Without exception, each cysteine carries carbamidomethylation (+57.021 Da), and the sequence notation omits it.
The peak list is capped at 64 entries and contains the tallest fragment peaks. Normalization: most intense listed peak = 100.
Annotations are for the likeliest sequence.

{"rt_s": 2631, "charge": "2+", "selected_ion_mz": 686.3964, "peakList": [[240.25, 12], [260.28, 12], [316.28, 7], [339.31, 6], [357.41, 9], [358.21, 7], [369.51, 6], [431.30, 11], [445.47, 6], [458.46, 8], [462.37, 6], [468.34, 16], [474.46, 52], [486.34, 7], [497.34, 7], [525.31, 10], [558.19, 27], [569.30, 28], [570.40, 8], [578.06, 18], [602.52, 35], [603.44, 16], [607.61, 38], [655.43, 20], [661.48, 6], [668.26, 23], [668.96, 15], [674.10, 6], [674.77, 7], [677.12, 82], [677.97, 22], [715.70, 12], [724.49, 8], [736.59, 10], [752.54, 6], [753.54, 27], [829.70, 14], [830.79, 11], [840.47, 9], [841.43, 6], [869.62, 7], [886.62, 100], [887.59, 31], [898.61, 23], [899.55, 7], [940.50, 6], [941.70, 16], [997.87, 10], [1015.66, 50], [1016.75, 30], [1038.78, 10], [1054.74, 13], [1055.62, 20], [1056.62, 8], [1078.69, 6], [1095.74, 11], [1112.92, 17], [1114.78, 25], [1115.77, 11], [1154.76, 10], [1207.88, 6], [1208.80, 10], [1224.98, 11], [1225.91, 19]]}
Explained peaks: 260.28 y2 +IK; 474.46 y4 +TI; 602.52 y5 +Q; 715.70 y6 +L; 829.70 y7 +N; 886.62 y8 +G; 1015.66 y9 +E; 1114.78 y10 +V; 558.19 y10^2; 607.61 y11^2 +V; 357.41 b4; 486.34 b5 +E; 898.61 b9; 1225.91 b12 +TII; 869.62 y8-17; 240.25 b3-18; 339.31 b4-18; 468.34 b5-18; 525.31 b6-18; 752.54 b8-18; 753.54 b8-17; 1095.74 b11-17; 1207.88 b12-18; 1208.80 b12-17; 458.46 a5; 677.12 parent-18^2; 603.44 y5 isotope; 887.59 y8 isotope; 899.55 b9 isotope; 1016.75 y9 isotope; 1115.77 y10 isotope
First choice: GTVVEGNLQTIIK [99%]
Mods: none; Formula: C60H106N16O20; Theoretical neutral mass: 1370.7769 Da; Explained intensity: 66%; Bonds covered: 10 of 12; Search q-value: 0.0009; Stretches of unproven order: G1-T2, T10-I11

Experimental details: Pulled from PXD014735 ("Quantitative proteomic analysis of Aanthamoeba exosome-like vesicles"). Taxon: Acanthamoeba castellanii. Conditions of this sample: strain: ATCC 30010; material: extracellular vesicles from culture supernatant; medium: PYG medium (proteose peptone yeast extract glucose); extract: exosome-like vesicle protein, trypsin digest, desalted. The protease used was trypsin. Instrument = LTQ Orbitrap; fragmentation = CID. Fragment masses are of low resolution, good to about 0.5 m/z.